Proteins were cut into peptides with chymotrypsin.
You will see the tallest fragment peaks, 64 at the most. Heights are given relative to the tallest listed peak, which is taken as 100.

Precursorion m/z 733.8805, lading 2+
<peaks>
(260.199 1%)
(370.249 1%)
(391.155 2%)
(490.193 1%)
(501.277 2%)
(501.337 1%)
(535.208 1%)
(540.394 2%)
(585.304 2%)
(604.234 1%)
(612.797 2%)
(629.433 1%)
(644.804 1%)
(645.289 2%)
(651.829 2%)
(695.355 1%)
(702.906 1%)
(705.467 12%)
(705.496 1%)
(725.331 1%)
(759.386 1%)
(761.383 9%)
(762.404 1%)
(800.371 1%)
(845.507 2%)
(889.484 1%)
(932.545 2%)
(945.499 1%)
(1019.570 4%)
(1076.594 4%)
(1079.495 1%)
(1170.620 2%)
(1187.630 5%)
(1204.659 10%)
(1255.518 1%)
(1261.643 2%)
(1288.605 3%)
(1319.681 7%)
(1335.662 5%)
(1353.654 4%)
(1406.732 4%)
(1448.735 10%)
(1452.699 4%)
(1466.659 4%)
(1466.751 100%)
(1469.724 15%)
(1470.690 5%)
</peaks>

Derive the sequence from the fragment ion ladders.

Precursor at m/z 733.8805 and 2+, hence neutral mass 1465.746 Da.

With water plus a proton (19.018) as the starting point, the y ladder from the C-terminus reads:
y2 260.199: +241.181 = a gap that could be K + L/I
y4 501.337: +241.138 = a gap that could be L/I + Q
y5 629.433: +128.096 = K
y7 845.507: +216.074 = a gap that could be D + T, or E + S
y8 932.545: +87.038 = S
y9 1019.570: +87.025 = S
y10 1076.594: +57.024 = G
y11 1204.659: +128.065 = Q
y12 1319.681: +115.022 = D
Last y ion to whole peptide (MH+): 147.07 = F

b series, N-terminal end first, starting from the mass of a proton (1.007):
b? 391.155: +390.148 = a gap that this step does not resolve
b? 535.208: +144.053 = a gap that could be G + S
b? 1079.495: +544.287 = a gap that this step does not resolve
b? 1335.662: +256.167 = a gap that could be K + Q
Gap between the last b ion and the whole peptide (MH+, less water): 113.08 = L/I

The complement of y 501.337 lies 113.07 from b 1079.495: L/I
The complement of y 260.199 lies 128.07 from b 1079.495: Q
The complement of y 260.199 lies 128.10 from b 1335.662: K

So far the sequence reads FDQGSS<216.074>KLQKL, with masses in place of the unread parts. L stands for leucine or isoleucine, which have the same mass.

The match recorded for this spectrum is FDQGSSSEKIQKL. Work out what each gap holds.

216.074: SE, 216.075 by calculation
Its calculated mass is 1465.741 Da, and the precursor gives 1465.746.

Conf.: high, 99%
What each peak is:
260.199: y(2) +KL
501.337: y(4) +IQ
629.433: y(5) +K
845.507: y(7) +SE
932.545: y(8) +S
1019.570: y(9) +S
1076.594: y(10) +G
1204.659: y(11) +Q
1319.681: y(12) +D
391.155: b(3) +FDQ
535.208: b(5) +GS
1079.495: b(10)
1335.662: b(12) +QK
501.277: y(9)-H2O^2
1187.630: y(11)-NH3
651.829: y(12)-NH3^2
604.234: b(6)-H2O
1466.751: precursor